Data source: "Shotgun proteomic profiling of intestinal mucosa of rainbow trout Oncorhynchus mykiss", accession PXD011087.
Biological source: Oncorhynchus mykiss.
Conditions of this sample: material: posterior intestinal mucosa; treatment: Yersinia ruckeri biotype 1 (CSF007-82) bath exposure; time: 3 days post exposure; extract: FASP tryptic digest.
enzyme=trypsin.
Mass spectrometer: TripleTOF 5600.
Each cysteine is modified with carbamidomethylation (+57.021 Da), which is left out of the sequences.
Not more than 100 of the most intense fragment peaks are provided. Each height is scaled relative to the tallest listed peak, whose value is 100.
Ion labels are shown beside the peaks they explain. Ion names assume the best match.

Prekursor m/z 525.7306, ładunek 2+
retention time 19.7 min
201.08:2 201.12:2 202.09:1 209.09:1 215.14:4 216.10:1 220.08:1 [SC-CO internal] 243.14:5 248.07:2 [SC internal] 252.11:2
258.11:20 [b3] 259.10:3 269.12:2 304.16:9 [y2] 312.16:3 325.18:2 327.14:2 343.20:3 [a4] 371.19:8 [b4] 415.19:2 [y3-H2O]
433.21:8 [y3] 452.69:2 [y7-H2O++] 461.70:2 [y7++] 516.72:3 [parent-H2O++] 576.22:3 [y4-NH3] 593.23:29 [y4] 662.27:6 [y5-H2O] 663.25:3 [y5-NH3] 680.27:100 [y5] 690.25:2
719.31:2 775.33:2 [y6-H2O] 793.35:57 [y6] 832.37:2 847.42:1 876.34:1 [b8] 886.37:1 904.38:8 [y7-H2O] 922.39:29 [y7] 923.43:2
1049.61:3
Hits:
1. GAELSCEER, 99%
PTMs: only the fixed ones | Molecular formula: C40H67N13O18S | Calculated monoisotopic mass: 1049.4448 Da | Explained intensity: 88% | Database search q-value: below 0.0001